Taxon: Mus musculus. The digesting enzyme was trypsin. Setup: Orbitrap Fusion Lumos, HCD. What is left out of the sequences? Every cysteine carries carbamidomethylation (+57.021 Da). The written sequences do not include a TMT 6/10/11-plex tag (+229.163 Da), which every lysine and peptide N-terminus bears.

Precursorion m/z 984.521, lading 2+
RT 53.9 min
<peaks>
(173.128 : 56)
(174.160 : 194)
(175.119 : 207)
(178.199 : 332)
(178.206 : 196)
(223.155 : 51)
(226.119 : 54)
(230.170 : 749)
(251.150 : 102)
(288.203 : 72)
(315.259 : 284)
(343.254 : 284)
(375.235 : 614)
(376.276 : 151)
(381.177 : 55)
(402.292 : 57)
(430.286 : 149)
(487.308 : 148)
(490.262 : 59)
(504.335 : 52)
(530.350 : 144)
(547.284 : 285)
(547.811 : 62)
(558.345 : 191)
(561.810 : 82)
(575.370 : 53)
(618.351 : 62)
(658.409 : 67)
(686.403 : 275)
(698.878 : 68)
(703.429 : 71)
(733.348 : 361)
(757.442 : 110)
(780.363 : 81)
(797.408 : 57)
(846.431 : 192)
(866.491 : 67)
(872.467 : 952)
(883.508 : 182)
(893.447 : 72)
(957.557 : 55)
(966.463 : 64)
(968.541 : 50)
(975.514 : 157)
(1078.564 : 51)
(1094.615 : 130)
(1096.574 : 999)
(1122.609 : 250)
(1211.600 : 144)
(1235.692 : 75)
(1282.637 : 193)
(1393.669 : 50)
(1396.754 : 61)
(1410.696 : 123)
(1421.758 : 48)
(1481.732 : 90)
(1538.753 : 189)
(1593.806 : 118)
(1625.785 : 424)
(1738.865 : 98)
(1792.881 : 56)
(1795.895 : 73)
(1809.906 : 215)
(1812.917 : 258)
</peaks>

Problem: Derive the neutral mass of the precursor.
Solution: 1967.027 Da = 2 × (m/z − 1.00728).

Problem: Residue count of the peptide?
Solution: The peptide has 17 residues.

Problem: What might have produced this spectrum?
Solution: {"LSGAQADLHIGEGDSIR": "99%"}

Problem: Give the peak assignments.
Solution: 175.12 is y1, 288.20 is y2, 375.24 is y3, 490.26 is y4, 547.28 is y5, 733.35 is y7, 846.43 is y8, 1096.57 is y10, 1211.60 is y11, 1282.64 is y12, 1410.70 is y13, 1481.73 is y14, 1538.75 is y15, 1625.79 is y16, 343.25 is b1, 430.29 is b2, 487.31 is b3, 558.35 is b4, 686.40 is b5, 757.44 is b6, 872.47 is b7, 1122.61 is b9, 561.81 is b9^2+, 1235.69 is b10, 618.35 is b10^2+, 1421.76 is b12, 1593.81 is b14, 797.41 is b14^2+, 966.46 is y9-NH3, 1078.56 is y10-H2O, 1393.67 is y13-NH3, 315.26 is a1, 402.29 is a2, 530.35 is a4, 658.41 is a5, 1094.62 is a9, 975.51 is prec-H2O^2+, 223.16 is internal-LH-CO, 251.15 is internal-LH, 230.17 is cleaved tag

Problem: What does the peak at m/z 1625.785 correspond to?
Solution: That peak, m/z 1625.785, is y16: the last 16 residues (SGAQADLHIGEGDSIR), charge 1+.

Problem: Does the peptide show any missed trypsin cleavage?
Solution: No missed sites.